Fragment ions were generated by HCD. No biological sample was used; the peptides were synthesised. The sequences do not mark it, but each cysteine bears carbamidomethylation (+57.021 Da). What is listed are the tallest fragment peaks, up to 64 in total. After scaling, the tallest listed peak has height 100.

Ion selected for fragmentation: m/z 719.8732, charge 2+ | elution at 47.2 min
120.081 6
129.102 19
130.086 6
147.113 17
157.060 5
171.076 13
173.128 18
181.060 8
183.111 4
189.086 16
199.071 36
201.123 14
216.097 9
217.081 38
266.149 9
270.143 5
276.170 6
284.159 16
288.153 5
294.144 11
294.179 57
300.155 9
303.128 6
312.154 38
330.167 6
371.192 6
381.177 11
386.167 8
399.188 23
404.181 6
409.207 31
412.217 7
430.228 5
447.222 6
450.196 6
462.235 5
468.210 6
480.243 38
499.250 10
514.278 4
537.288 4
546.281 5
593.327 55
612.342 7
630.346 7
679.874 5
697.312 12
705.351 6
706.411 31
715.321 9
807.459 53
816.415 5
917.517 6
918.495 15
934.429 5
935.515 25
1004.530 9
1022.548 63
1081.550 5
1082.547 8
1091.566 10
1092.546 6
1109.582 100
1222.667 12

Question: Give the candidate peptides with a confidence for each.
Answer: ESISSQTILADFK (0.99)

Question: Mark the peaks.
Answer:
- 120.08: Imm-F
- 129.10: y1-H2O
- 130.09: y1-NH3
- 147.11: y1
- 173.13: internal SI-CO
- 183.11: internal SI-H2O
- 189.09: a2
- 199.07: b2-H2O
- 201.12: internal SI
- 216.10: internal SQ
- 217.08: b2
- 270.14: internal SIS-H2O
- 276.17: y2-H2O
- 288.15: internal SIS
- 294.18: y2
- 300.16: internal LAD
- 303.13: internal SSQ
- 312.15: b3-H2O
- 330.17: b3
- 399.19: b4-H2O
- 409.21: y3
- 430.23: internal SQTI
- 447.22: internal LADF
- 462.24: y4-H2O
- 480.24: y4
- 593.33: y5
- 706.41: y6
- 715.32: b7-H2O
- 807.46: y7
- 918.50: y8-NH3
- 935.52: y8
- 1004.53: y9-H2O
- 1022.55: y9
- 1091.57: y10-H2O
- 1092.55: y10-NH3
- 1109.58: y10
- 1222.67: y11